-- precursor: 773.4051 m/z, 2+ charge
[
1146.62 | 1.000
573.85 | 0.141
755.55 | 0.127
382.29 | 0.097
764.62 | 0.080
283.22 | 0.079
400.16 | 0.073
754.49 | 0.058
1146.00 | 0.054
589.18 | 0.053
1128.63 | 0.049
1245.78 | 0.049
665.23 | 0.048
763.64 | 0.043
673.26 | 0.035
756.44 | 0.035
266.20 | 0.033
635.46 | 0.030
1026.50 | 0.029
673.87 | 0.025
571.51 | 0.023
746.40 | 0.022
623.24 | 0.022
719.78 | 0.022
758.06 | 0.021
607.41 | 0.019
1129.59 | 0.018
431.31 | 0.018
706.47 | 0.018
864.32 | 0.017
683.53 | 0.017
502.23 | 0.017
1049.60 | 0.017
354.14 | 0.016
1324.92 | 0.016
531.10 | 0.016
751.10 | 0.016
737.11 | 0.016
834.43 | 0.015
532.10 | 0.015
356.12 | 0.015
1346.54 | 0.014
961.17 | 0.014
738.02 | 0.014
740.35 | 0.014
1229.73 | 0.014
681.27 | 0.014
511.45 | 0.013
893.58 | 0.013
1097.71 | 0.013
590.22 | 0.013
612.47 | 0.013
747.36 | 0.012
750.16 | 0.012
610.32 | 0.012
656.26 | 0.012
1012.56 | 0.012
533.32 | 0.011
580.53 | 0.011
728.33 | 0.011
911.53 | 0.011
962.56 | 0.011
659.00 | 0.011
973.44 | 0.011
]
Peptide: AQTVPGGTQAGFNLGK (confidence 0.99)
PTMs: none
Monoisotopic mass: 1544.7947 Da
Intensity explained: 59%
Cleavages seen: 4 of 15
Measured neutral mass: 1544.796 Da
Order not shown by the fragments: A1-Q2, P5-A10, G11-K16
Peak labels:
[
1146.62 | 1.000 <y12>
573.85 | 0.141 <y12^2+>
755.55 | 0.127 <?>
382.29 | 0.097 <b4-18>
764.62 | 0.080 <parent-18^2+>
283.22 | 0.079 <b3-18>
400.16 | 0.073 <b4>
754.49 | 0.058 <?>
1146.00 | 0.054 <?>
589.18 | 0.053 <?>
1128.63 | 0.049 <y12-18>
1245.78 | 0.049 <y13>
665.23 | 0.048 <?>
763.64 | 0.043 <?>
673.26 | 0.035 <?>
756.44 | 0.035 <?>
266.20 | 0.033 <?>
635.46 | 0.030 <y6>
1026.50 | 0.029 <?>
673.87 | 0.025 <y14^2+>
571.51 | 0.023 <?>
746.40 | 0.022 <?>
623.24 | 0.022 <y13^2+>
719.78 | 0.022 <?>
758.06 | 0.021 <?>
607.41 | 0.019 <?>
1129.59 | 0.018 <?>
431.31 | 0.018 <?>
706.47 | 0.018 <?>
864.32 | 0.017 <?>
683.53 | 0.017 <?>
502.23 | 0.017 <?>
1049.60 | 0.017 <?>
354.14 | 0.016 <?>
1324.92 | 0.016 <?>
531.10 | 0.016 <?>
751.10 | 0.016 <?>
737.11 | 0.016 <?>
834.43 | 0.015 <?>
532.10 | 0.015 <?>
356.12 | 0.015 <?>
1346.54 | 0.014 <?>
961.17 | 0.014 <?>
738.02 | 0.014 <?>
740.35 | 0.014 <?>
1229.73 | 0.014 <?>
681.27 | 0.014 <?>
511.45 | 0.013 <?>
893.58 | 0.013 <?>
1097.71 | 0.013 <?>
590.22 | 0.013 <?>
612.47 | 0.013 <?>
747.36 | 0.012 <?>
750.16 | 0.012 <?>
610.32 | 0.012 <?>
656.26 | 0.012 <?>
1012.56 | 0.012 <?>
533.32 | 0.011 <?>
580.53 | 0.011 <?>
728.33 | 0.011 <?>
911.53 | 0.011 <?>
962.56 | 0.011 <?>
659.00 | 0.011 <?>
973.44 | 0.011 <?>
]

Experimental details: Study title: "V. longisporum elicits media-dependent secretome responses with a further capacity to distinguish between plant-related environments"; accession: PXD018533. The sample was obtained from Verticillium longisporum. Conditions of this sample: strain: Vl43; material: culture supernatant (exoproteome); medium: simulated xylem medium; time: 4 days in test medium after 4 days pre-culture. The protein sample was treated with trypsin for digestion. MS instrument: LTQ Orbitrap Velos | fragmentation: CID. Fragment masses are of low resolution, good to about 0.5 m/z.